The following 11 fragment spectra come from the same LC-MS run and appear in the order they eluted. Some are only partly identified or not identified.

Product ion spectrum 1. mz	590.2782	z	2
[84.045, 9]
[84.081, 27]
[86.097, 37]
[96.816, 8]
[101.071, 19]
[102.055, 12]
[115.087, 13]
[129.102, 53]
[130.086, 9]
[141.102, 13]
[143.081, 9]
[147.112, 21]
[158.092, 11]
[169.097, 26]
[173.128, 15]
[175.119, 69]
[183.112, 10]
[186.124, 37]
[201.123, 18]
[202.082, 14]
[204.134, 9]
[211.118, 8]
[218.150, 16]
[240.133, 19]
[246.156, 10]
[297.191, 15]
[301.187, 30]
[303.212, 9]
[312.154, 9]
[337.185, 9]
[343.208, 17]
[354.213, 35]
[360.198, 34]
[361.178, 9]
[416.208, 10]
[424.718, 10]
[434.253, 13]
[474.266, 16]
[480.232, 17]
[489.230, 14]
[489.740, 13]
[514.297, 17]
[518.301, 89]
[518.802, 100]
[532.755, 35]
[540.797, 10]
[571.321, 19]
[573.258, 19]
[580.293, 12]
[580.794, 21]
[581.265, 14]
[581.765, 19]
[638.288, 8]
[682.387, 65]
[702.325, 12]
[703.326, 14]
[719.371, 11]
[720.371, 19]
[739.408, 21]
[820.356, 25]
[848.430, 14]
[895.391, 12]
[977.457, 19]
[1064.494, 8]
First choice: (+57.02)-ARQEYDNAR [35%]; alternatively ARQE(+57.02)YDNAR [20%]
Too few site-determining ions to place the modification firmly.
Assigned peaks for the first candidate: 84.045: Imm-E-H2O, 101.071: a1, 102.055: Imm-E, 158.092: y1-NH3, 175.119: y1, 246.156: y2, 360.198: y3, 581.765: p-NH3²⁺, 638.288: y5, 820.356: b6, 895.391: y7

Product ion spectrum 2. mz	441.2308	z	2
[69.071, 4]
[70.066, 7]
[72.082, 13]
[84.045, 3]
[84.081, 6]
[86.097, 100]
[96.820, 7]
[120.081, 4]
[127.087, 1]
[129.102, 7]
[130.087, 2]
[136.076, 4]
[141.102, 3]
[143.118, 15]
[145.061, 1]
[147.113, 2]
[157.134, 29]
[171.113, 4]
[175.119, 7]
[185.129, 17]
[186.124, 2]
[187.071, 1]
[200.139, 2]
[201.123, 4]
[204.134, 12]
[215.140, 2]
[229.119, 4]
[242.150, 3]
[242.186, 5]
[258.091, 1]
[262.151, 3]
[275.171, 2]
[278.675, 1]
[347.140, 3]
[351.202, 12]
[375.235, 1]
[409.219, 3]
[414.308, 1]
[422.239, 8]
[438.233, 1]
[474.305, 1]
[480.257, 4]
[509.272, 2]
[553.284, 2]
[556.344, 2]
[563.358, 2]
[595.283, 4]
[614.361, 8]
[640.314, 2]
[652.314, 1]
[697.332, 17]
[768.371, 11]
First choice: no peptide assigned

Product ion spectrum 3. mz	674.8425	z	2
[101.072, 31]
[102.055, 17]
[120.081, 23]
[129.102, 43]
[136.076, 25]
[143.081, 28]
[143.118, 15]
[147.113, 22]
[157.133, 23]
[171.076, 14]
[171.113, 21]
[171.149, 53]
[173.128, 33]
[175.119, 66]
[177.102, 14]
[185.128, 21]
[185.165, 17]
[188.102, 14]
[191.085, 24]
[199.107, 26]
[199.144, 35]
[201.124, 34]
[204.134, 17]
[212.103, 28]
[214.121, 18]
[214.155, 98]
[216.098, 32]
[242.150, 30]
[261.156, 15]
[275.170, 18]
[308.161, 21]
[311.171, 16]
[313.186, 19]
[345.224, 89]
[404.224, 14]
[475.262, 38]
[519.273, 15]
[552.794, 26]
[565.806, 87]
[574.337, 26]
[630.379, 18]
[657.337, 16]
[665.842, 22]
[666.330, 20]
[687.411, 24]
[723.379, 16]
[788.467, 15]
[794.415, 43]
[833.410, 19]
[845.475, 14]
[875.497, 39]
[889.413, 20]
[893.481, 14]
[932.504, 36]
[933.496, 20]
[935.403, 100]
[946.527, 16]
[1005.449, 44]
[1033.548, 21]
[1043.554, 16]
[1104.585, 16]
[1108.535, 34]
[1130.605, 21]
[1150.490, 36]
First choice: SMPTSSAVD(+57.02)VVAK [50%]; alternatively SMPTSSAVDVVAK(+57.02) [10%]
Too few site-determining ions to place the modification firmly.
Assigned peaks for the first candidate: 129.102: y1-H2O, 147.113: y1, 191.085: a2, 201.124: y2-NH3, 565.806: y11²⁺, 665.842: p-H2O²⁺, 666.330: p-NH3²⁺, 845.475: y8, 932.504: y9, 1033.548: y10, 1130.605: y11

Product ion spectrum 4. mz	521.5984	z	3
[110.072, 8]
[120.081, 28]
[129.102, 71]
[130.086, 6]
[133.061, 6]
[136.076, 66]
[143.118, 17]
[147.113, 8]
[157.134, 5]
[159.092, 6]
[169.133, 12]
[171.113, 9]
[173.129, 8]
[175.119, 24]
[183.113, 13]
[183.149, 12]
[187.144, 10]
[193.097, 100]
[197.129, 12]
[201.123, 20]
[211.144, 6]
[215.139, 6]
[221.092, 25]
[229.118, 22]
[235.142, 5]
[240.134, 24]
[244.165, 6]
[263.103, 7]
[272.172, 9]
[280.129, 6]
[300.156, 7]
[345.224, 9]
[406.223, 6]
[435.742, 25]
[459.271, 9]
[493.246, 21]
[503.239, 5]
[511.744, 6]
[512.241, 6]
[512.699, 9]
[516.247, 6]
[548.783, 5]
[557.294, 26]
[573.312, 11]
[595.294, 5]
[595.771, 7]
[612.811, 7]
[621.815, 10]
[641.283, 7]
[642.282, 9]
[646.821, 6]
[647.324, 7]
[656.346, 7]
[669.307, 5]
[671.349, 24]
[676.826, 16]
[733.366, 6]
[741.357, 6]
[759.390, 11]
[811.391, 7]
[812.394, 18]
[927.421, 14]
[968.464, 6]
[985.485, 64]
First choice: GYVEKPEWNNGLR via the M+1 peak [99%]
Backbone bonds with an ion: 9 of 12
Residues the ladder does not order: G1-Y2, P6-E7, G11-L12
Assigned peaks: 136.076: Imm-Y, 143.118: int(GL-CO), 159.092: Imm-W, 171.113: int(GL), 175.119: y1, 193.097: a2, 201.123: int(VE-CO), 221.092: b2, 229.118: int(VE), 345.224: y3, 459.271: y4, 493.246: y8²⁺, 548.783: y9-NH3²⁺, 557.294: y9²⁺, 573.312: y5, 612.811: y10-H2O²⁺, 621.815: y10²⁺, 656.346: b6-H2O, 671.349: y11²⁺, 759.390: y6, 968.464: y8-NH3, 985.485: y8

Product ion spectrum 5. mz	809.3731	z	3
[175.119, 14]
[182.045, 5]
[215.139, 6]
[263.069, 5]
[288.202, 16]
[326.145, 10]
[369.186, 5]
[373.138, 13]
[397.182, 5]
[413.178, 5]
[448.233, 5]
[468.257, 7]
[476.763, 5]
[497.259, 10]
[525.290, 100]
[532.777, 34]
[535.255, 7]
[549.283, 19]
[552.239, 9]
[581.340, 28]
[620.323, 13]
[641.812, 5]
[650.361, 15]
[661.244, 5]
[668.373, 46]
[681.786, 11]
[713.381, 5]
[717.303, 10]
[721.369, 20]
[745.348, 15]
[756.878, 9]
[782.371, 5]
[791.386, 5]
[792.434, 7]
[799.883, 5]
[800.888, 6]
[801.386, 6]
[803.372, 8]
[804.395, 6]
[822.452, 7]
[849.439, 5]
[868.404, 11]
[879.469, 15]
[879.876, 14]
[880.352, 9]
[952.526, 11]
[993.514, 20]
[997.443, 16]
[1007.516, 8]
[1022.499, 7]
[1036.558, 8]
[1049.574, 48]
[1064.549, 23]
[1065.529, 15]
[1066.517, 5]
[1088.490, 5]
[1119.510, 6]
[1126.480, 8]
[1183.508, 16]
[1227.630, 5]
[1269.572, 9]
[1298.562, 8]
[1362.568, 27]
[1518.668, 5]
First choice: RPDVISPGGNAYGEEM(+31.99)TATC(+57.02)LR [85%]
Backbone bonds with an ion: 14 of 21
Residues the ladder does not order: R1-D3, P7-G8, Y12-M16
Assigned peaks: 175.119: y1, 288.202: y2, 326.145: int(PGGN), 369.186: b3, 397.182: int(PGGNA), 448.233: y3, 468.257: b4, 497.259: b10²⁺, 532.777: b11²⁺, 549.283: y4, 581.340: b5, 620.323: y5, 650.361: b6-H2O, 668.373: b6, 681.786: y11²⁺, 717.303: y12²⁺, 721.369: y6, 803.372: p-H2O³⁺, 822.452: b8, 879.469: b9, 879.876: y16²⁺, 993.514: b10, 1036.558: a11, 1064.549: b11, 1362.568: y11

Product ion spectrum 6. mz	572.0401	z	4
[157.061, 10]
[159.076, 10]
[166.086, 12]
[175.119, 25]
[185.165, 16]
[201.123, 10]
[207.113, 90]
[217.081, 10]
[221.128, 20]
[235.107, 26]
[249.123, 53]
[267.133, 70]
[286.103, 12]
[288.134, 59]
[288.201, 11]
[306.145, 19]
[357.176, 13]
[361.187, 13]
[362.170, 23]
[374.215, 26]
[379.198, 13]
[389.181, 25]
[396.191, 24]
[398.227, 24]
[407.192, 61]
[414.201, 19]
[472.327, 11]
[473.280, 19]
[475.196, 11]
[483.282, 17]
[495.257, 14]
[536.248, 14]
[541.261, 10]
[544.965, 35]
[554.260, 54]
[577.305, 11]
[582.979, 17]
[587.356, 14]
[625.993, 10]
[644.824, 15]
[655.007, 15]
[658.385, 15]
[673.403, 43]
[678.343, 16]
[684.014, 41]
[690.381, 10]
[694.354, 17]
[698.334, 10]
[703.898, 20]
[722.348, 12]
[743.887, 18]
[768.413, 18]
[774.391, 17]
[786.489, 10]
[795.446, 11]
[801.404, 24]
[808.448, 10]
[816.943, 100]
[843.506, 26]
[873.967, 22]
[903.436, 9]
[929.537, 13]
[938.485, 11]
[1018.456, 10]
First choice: AYSSENPEAVRDGIHADALLR via the M+1 peak [99%]
Backbone bonds with an ion: 14 of 20
Residues the ladder does not order: A1-Y2, A9-D12, G13-I14, A18-L19
Assigned peaks: 175.119: y1, 207.113: a2, 235.107: b2, 288.201: y2, 398.227: y7²⁺, 472.327: y4, 483.282: y9²⁺, 544.965: y15³⁺, 582.979: y16³⁺, 587.356: y5, 625.993: y17³⁺, 655.007: y18³⁺, 658.385: y6, 684.014: y19³⁺, 703.898: y13²⁺, 768.413: y14²⁺, 795.446: y7, 816.943: y15²⁺, 873.967: y16²⁺, 938.485: y17²⁺

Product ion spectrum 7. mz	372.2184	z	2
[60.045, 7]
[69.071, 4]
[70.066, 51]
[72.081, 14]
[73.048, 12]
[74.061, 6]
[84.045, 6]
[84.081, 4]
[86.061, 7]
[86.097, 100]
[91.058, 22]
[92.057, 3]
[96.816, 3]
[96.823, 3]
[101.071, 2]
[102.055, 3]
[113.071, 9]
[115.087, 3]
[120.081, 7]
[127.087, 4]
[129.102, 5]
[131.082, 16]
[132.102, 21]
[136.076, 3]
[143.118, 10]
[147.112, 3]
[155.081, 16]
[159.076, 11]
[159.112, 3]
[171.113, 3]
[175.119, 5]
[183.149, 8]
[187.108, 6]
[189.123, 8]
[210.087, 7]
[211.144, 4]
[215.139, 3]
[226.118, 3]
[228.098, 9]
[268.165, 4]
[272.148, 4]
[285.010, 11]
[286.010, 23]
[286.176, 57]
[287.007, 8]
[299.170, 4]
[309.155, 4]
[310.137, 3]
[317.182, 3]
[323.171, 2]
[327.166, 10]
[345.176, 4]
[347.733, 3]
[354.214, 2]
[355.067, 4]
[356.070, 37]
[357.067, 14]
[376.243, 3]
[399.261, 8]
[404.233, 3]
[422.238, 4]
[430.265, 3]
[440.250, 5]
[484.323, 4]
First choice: GTSVLPGI [98%]
Backbone bonds with an ion: 5 of 7
Residues the ladder does not order: G1-T2, S3-V4
Assigned peaks: 60.045: Imm-S, 70.066: Imm-P, 72.081: Imm-V, 74.061: Imm-T, 86.097: Imm-L/I, 127.087: int(PG-CO), 131.082: a2, 132.102: y1, 155.081: int(PG), 159.076: b2, 159.112: int(SV-CO), 171.113: y2-H2O, 183.149: int(LP-CO), 187.108: int(SV), 189.123: y2, 211.144: int(LP), 228.098: b3-H2O, 268.165: y3-H2O, 286.176: y3, 317.182: a4, 327.166: b4-H2O, 345.176: b4, 399.261: y4, 440.250: b5-H2O

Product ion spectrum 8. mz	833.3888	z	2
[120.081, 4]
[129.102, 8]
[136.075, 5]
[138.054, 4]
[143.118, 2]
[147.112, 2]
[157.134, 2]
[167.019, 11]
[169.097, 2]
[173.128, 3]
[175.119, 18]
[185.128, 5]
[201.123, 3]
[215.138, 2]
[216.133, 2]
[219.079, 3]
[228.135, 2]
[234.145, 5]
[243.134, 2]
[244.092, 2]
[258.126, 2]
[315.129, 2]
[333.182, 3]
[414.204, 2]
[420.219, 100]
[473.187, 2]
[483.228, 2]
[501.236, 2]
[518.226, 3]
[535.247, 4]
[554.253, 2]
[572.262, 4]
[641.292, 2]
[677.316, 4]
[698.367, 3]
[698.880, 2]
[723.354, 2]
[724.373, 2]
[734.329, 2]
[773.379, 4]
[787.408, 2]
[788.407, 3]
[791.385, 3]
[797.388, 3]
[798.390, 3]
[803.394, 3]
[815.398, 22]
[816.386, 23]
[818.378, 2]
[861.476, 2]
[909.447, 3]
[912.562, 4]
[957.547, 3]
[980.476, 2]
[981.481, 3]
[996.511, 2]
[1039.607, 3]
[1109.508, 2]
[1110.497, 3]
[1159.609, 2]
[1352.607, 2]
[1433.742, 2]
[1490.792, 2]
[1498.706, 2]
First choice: IAEN(+0.98)QEAWDQFVSK [60%]; alternatively IAENQ(+0.98)EAWDQFVSK [25%]
Too few site-determining ions to place the modification firmly.
Assigned peaks for the first candidate: 120.081: Imm-F, 129.102: y1-H2O, 147.112: y1, 157.134: a2, 185.128: b2, 216.133: y2-H2O, 234.145: y2, 723.354: y6, 909.447: y7, 980.476: y8, 1109.508: y9, 1352.607: y11

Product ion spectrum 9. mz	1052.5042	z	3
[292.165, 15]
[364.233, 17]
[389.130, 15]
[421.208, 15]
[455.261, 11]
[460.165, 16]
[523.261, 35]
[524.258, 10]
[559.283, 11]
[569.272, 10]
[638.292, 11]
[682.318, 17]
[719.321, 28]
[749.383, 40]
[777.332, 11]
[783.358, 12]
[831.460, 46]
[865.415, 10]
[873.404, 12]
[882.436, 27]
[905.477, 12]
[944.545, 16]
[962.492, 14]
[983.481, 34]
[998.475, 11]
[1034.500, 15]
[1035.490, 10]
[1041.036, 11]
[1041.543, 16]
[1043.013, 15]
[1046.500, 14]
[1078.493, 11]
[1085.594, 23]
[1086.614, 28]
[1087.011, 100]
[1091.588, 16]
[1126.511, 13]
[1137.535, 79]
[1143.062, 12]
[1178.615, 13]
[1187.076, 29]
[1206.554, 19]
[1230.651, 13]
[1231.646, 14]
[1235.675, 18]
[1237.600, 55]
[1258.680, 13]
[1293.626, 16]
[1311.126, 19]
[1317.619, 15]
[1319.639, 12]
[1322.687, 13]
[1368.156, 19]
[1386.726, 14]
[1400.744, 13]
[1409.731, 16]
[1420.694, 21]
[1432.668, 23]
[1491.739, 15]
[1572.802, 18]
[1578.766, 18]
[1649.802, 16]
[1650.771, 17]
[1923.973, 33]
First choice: YKENFTVTPPEIALN(+0.98)EGDDRINDGQYR [50%]
Assigned peaks: 292.165: b2, 421.208: b3, 523.261: y4, 638.292: y5, 682.318: b5, 719.321: y12²⁺, 865.415: y7, 882.436: b7, 983.481: b8, 1046.500: p-H2O³⁺, 1078.493: y19-NH3²⁺, 1087.011: y19²⁺, 1137.535: y20²⁺, 1187.076: y21²⁺, 1237.600: y22²⁺, 1311.126: y23²⁺, 1368.156: y24²⁺, 1432.668: y25²⁺

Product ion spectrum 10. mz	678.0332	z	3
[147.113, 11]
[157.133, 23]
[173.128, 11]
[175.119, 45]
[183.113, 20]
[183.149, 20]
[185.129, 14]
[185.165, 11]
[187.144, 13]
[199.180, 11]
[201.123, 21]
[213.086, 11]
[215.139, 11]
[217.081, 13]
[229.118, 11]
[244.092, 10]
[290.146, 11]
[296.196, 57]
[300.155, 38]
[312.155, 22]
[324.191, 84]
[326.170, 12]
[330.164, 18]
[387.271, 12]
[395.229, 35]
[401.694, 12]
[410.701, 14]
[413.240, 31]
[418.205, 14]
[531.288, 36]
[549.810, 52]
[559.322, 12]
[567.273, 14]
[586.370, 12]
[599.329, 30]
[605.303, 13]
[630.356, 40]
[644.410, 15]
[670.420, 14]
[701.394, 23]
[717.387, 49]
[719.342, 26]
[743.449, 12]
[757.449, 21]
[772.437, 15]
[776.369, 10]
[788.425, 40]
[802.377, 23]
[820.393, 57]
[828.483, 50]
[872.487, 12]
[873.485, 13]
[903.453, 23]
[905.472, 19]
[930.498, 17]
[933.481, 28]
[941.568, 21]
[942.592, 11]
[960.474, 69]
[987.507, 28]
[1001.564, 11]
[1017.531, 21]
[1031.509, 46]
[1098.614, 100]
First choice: DTLVTIQELSGTADAQLVR via the M+2 peak [90%]
Backbone bonds with an ion: 10 of 18
Residues the ladder does not order: D1-T2, V4-L9, A15-Q16, L17-V18
Assigned peaks: 175.119: y1, 217.081: b2, 312.155: b3-H2O, 330.164: b3, 387.271: y3, 586.370: y5, 701.394: y6, 772.437: y7, 873.485: y8, 930.498: y9, 1017.531: y10

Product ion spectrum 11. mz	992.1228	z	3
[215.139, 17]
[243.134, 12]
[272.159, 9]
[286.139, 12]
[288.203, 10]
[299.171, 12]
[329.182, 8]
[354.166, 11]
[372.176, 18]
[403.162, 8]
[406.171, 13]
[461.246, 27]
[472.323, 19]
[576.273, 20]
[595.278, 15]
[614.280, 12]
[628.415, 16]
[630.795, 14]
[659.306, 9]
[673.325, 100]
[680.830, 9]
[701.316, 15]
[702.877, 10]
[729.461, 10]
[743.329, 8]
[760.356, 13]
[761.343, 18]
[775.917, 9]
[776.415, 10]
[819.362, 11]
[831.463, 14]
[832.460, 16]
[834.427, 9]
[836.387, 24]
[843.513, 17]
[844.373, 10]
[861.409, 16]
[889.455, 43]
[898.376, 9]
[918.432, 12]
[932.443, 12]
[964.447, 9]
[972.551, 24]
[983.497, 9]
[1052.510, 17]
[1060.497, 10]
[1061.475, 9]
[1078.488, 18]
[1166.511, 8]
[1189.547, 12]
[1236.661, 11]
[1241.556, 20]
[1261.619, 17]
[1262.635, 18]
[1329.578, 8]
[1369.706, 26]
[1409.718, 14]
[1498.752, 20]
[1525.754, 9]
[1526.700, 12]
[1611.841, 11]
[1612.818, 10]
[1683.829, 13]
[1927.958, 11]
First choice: C(+57.02)LELAIEGETYEYTTM(+15.99)YPEFAAQAR via the M+2 peak [60%]
Assigned peaks: 403.162: b3, 701.316: y12²⁺, 889.455: y8, 1052.510: y9

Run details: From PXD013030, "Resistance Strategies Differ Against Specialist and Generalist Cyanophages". Conditions of this sample: organism: Synechococcus; treatment: uninfected. Peptides were produced with trypsin as the protease. Fragmentation: HCD; instrument: Q Exactive.